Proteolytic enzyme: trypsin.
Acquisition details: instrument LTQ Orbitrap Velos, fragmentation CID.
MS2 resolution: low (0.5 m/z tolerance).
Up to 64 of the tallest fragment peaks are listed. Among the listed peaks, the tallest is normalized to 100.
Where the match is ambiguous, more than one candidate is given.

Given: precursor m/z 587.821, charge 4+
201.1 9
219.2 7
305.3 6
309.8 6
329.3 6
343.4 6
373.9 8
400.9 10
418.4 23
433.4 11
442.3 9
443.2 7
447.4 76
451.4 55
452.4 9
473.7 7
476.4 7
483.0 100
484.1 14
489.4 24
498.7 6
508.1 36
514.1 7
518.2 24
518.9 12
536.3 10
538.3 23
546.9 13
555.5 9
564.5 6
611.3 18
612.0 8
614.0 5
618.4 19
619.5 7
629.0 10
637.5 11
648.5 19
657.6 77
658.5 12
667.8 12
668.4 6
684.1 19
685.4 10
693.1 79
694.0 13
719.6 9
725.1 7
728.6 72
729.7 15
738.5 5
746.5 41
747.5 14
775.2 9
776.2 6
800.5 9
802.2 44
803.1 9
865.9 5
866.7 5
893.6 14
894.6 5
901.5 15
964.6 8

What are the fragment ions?
y1 451.4, y2 538.3, y3 685.4, y3++ 343.4, y4 800.5, y4++ 400.9, y5 901.5, y6++ 508.1, y7++ 564.5, y8++ 629.0, y9++ 657.6, y10++ 693.1, y11++ 728.6, y12++ 802.2, y13++ 865.9, b1 418.4, b2 489.4, b3 618.4, b4 746.5, b5 893.6, b5++ 447.4, b6 964.6, b6++ 483.0, b8++ 546.9, b9++ 611.3, b10++ 667.8, b12++ 775.2, y1-H2O 433.4, y9-H2O++ 648.5, y10-H2O++ 684.1, y11-H2O++ 719.6, y1 iso1 452.4, b3 iso1 619.5, b4 iso1 747.5, b5 iso1 894.6

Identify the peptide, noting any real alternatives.
  (+304.21)-LAEQFAAGEIITDM(+15.99)SK(+304.21) [99%]

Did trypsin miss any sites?
None were missed.

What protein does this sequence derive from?
non-specific serine/threonine protein kinase (Vrk1, A0A8I5XW39, Rattus norvegicus), residues 19 to 34 (other genes whose proteins hold it: 1).